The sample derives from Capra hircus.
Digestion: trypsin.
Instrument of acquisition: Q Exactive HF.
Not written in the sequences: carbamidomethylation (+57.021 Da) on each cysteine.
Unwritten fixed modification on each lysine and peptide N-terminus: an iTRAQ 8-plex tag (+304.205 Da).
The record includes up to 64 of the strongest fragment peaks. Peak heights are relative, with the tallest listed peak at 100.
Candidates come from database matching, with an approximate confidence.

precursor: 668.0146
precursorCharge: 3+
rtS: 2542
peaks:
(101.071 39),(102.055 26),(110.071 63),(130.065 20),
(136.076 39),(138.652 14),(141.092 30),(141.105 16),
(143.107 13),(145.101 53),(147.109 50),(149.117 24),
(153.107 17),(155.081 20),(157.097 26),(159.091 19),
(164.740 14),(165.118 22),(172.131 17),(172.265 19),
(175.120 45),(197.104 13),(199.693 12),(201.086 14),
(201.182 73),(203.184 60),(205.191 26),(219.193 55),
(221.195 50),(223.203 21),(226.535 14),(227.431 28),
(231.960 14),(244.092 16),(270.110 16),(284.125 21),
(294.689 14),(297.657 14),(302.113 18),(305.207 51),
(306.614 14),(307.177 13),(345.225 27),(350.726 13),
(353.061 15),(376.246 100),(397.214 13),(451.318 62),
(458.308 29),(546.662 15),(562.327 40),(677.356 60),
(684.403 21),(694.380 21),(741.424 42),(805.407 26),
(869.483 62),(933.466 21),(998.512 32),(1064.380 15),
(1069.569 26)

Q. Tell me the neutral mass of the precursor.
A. 2001.022 Da, i.e. (m/z − 1.00728) × 3.

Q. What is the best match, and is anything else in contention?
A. AWDQQAEGAGPELGLR (0.99)

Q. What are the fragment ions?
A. immonium Q at 101.071; immonium E at 102.055; immonium W at 159.091; y(1) at 175.120; int GPE at 284.125; y(3) at 345.225; b(1) at 376.246; y(4) at 458.308; b(2) at 562.327; b(3) at 677.356; y(6) at 684.403; y(7) at 741.424; b(4) at 805.407; y(9) at 869.483; b(5) at 933.466; y(10) at 998.512; y(11) at 1069.569

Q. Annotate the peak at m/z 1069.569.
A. The annotation at m/z 1069.569 is y(11), which stands for the last 11 residues (AEGAGPELGLR), charge 1+.